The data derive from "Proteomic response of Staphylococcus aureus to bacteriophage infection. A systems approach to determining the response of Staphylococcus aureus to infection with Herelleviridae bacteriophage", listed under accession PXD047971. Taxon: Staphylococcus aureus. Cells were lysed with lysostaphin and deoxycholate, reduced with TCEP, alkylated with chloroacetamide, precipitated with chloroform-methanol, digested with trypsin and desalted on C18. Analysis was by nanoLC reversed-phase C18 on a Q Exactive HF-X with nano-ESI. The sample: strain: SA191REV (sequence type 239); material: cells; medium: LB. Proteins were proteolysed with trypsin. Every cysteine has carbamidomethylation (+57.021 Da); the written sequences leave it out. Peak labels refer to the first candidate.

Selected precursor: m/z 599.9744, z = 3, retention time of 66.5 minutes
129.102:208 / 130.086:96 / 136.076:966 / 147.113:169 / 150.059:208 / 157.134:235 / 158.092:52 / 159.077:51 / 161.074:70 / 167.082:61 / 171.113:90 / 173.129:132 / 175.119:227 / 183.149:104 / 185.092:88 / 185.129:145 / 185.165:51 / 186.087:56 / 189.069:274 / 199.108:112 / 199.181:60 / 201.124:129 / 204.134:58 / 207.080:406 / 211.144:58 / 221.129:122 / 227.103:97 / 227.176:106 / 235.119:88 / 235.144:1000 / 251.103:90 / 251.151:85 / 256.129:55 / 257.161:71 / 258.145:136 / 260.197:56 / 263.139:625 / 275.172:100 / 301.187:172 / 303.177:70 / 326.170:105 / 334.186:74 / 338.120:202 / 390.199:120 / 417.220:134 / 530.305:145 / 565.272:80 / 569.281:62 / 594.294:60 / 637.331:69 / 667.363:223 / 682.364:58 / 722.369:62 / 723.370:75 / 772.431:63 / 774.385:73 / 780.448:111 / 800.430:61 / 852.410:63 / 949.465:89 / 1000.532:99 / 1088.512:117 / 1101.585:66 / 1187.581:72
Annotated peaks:
imm(Y) 136.076
a2 157.134
y1-NH3 158.092
y1 175.119
b2 185.129
y10++ 594.294
y5 637.331
y6 774.385
y9 1088.512
y10 1187.581
Call: ALEPSIVGQEHYEVAR
How sure: 90%
Not ruled out: none
Theoretical neutral mass: 1796.9057 Da; Precursor mass error: -2.4 ppm; Matched intensity: 22%; Cleavages seen: 6 of 15; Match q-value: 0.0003; Organism: Staphylococcus aureus; Measured neutral mass: 1796.901 Da